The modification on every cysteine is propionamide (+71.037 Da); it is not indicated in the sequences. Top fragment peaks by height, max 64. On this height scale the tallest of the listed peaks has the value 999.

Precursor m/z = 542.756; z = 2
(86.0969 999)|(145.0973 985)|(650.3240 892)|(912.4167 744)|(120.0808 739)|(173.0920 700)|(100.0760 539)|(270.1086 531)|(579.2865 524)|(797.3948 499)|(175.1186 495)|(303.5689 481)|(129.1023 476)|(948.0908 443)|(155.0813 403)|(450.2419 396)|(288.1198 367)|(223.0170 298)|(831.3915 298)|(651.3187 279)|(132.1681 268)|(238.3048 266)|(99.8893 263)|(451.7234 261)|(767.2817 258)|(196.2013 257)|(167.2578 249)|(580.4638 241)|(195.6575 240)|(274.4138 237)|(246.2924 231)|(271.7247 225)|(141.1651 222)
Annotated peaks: 175.1186: y(1) +R | 450.2419: y(3) +QF | 579.2865: y(4) +E | 650.3240: y(5) +A | 797.3948: y(6) +F | 912.4167: y(7) +D | 173.0920: b(2) +AT | 288.1198: b(3) +D | 155.0813: b(2)-H2O | 270.1086: b(3)-H2O | 145.0973: a(2) | 120.0808: Imm-F
What it could be: {"ATDFAEQFR": "very strong, 99%"}
Modifications: none | Formula: C48H69N13O16 | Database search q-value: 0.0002 | Organism: Bos taurus | Neutral mass: 1083.497 Da | Order taken from the database: A1-T2, Q7-F8

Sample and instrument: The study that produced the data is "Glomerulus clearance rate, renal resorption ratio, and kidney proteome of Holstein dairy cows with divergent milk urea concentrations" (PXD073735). Organism of origin: Bos taurus. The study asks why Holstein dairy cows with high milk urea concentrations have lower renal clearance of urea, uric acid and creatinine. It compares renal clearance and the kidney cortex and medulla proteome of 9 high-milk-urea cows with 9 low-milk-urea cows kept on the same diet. Proteolytic enzyme: trypsin. Acquired on Q Exactive HF.